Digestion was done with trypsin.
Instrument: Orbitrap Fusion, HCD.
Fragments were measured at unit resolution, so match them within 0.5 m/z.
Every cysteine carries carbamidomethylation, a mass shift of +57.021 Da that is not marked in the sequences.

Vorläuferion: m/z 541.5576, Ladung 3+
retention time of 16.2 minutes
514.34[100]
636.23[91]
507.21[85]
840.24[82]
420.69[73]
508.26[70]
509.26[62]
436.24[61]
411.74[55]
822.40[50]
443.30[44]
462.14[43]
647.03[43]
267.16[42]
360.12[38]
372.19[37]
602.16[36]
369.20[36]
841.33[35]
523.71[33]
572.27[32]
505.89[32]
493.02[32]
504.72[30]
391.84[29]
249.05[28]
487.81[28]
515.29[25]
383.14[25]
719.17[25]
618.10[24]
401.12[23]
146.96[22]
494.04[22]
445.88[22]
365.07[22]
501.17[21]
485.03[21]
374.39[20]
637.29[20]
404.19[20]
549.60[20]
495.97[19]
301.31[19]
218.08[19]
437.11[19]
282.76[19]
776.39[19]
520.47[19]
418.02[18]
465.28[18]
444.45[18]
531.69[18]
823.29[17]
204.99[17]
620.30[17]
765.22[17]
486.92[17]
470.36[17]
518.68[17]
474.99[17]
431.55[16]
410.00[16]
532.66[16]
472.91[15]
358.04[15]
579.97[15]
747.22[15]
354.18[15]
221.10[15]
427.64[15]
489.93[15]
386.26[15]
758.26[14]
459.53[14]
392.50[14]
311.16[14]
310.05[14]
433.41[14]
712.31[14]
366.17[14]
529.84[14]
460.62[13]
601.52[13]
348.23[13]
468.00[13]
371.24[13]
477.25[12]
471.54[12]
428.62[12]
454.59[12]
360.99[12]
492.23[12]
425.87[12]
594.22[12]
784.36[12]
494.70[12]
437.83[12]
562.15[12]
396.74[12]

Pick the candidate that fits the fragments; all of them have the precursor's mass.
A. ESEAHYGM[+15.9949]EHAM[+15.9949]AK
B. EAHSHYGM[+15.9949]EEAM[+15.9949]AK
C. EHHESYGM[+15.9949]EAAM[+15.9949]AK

Result: C, EHHESYGM[+15.9949]EAAM[+15.9949]AK. Ion types: b and y; matched: 6 for A, 14 for B and 16 for C.

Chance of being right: 0.99
Peaks accounted for:
146.96 y1
218.08 y2
365.07 y3
436.24 y4
507.21 y5
636.23 y6
747.22 y13++
404.19 b3
620.30 b5
594.22 b10++
249.05 b2-H2O
267.16 b2 or b4++
420.69 y8++ or b7++
840.24 y8 or b7
437.11 y4 isotope
637.29 y6 isotope